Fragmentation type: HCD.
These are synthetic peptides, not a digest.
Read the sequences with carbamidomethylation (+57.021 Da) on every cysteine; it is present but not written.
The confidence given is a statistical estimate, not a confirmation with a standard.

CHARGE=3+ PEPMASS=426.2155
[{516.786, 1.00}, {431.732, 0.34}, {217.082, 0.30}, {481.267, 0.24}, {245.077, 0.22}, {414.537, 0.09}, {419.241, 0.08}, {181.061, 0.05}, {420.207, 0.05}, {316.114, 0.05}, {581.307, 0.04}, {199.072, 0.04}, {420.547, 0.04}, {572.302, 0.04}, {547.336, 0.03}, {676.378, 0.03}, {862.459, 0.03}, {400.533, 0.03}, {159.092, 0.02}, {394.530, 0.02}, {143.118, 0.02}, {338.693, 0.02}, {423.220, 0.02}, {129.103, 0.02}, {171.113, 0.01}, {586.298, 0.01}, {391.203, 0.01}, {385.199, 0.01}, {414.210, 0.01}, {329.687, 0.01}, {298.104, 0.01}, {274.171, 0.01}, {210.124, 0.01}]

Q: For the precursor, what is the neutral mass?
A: 1275.625 Da, the result of (m/z minus 1.00728) times 3.

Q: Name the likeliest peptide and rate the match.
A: DEAVWEKPFR
Probability: 0.99

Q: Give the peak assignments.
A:
mz,ion
516.79,y8^2
431.73,y6^2
217.08,a2
481.27,y7^2
245.08,b2
419.24,y3
316.11,b3
581.31,y9^2
572.30,y9-H2O^2
547.34,y4
676.38,y5
862.46,y6
159.09,W immonium
143.12,int. AV-CO
338.69,y5^2
423.22,y6-NH3^2
171.11,int. AV
329.69,y5-H2O^2
298.10,b3-H2O
274.17,y4^2
210.12,y3^2